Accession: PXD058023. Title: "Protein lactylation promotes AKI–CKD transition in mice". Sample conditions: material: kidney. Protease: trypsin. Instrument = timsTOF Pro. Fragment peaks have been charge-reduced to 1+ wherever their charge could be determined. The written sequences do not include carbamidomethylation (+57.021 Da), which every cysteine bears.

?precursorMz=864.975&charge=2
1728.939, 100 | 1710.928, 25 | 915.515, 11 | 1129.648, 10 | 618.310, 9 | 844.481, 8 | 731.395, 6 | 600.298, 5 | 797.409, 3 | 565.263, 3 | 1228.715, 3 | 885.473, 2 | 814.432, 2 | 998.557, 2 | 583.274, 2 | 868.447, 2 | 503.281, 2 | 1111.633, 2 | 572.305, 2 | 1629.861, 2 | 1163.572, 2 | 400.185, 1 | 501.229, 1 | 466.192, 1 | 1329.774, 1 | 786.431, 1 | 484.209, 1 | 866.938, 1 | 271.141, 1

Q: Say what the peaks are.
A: 271.141 = b(3) | 400.185 = b(4) | 484.209 = b(5)-NH3 | 501.229 = b(5) | 503.281 = y(4) | 572.305 = a(6) | 583.274 = b(6)-NH3 | 600.298 = b(6) | 618.310 = y(5) | 731.395 = y(6) | 797.409 = b(7)-NH3 | 814.432 = b(7) | 844.481 = y(7) | 868.447 = b(8)-NH3 | 885.473 = b(8) | 915.515 = y(8) | 998.557 = b(9) | 1111.633 = b(10) | 1129.648 = y(9) | 1228.715 = y(10) | 1329.774 = y(11) | 1728.939 = prec

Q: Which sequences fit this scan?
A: QAAETVK[hydroxyisobutyryl]ALIDQEVK, probability 0.90

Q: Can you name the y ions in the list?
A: y4, y5, y6, y7, y8, y9, y10 and y11.

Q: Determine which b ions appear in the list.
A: b3, b4, b5, b6, b7, b8, b9 and b10.